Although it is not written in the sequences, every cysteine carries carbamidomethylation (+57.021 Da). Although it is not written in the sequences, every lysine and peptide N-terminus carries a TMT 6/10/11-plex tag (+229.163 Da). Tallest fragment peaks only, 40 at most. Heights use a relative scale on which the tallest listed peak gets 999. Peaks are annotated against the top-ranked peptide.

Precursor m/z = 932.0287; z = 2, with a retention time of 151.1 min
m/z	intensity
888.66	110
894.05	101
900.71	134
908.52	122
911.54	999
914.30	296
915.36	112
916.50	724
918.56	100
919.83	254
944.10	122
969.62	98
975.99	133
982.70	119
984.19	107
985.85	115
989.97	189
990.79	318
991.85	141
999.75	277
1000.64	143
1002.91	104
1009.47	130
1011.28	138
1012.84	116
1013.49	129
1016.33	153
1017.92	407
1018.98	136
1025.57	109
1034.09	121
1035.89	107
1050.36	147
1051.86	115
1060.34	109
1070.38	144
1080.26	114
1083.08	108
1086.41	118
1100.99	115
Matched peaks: -
Peptide call: LYWAVFSEYVK, 60%
Measured neutral mass: 1862.043 Da

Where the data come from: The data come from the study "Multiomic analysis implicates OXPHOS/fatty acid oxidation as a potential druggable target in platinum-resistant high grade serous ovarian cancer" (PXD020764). Sample origin: Homo sapiens. Conditions of this sample: material: cells; health: high grade serous ovarian cancer; extract: acetyl-lysine peptide enrichment (acetylome); multiplexed conditions: cell line pairs (platinum-sensitive and resistant), carboplatin 8 h, 24 h or vehicle, plus bridge channel. Proteolysis was carried out with trypsin. The spectra come from Orbitrap Fusion, and fragmentation was by CID. Expect fragment mass errors of up to 0.5 m/z.